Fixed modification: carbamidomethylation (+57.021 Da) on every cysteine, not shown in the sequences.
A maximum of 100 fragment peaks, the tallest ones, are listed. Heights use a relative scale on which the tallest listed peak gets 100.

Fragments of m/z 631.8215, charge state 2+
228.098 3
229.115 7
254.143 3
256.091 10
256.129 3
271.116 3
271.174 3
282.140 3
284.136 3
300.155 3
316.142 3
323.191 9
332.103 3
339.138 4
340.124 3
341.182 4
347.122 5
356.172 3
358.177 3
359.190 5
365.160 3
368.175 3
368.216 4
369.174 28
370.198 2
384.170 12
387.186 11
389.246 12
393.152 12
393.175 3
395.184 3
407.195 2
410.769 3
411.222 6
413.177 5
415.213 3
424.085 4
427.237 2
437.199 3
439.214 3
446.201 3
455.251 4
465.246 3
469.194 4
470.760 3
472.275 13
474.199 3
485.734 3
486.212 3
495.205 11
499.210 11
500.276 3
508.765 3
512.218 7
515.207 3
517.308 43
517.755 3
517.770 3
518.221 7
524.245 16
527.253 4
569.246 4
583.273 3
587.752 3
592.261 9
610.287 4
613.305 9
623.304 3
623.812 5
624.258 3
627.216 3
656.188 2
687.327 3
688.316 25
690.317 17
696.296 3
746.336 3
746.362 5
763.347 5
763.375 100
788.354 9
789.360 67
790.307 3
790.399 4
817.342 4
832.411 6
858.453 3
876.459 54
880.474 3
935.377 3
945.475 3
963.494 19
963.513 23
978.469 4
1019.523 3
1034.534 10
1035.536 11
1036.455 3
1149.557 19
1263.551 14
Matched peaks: 389.246 = y3 +TLR | 517.308 = y5 +GA | 763.375 = y7 +MD | 876.459 = y8 +L | 963.494 = y9 +S | 1034.534 = y10 +A | 517.770 = y10++ | 1149.557 = y11 +D | 229.115 = b2 +LD | 300.155 = b3 +A | 387.186 = b4 +S | 500.276 = b5 +L | 746.336 = b7 +MD | 271.174 = y2-NH3 | 858.453 = y8-H2O | 945.475 = y9-H2O | 508.765 = y10-H2O++ | 282.140 = b3-H2O | 369.174 = b4-H2O | 613.305 = b6-H2O | 359.190 = a4 | 472.275 = a5 | 623.304 = prec-NH3++ | 623.812 = prec-NH3++ 13C | 1035.536 = y10 13C
Putative IDs: {"LDASLMDGATLR": "99%"}
Calculated monoisotopic mass: 1261.6336 Da
Precursor mass error: -4.1 ppm
Intensity explained: 45%
Backbone bonds with an ion: 7 of 11
Source protein: Isoaspartyl peptidase (CCNA_00096, A0A0H3C578)
Measured neutral mass: 1261.628 Da
Cleavage: one end was not made by the enzyme
Residues the ladder does not order: M6-D7, G8-A9, T10-R12

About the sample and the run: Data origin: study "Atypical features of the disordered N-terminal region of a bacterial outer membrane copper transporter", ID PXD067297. Biological source: Caulobacter vibrioides NA1000. Cleaved with trypsin. Spectrometer: timsTOF Pro.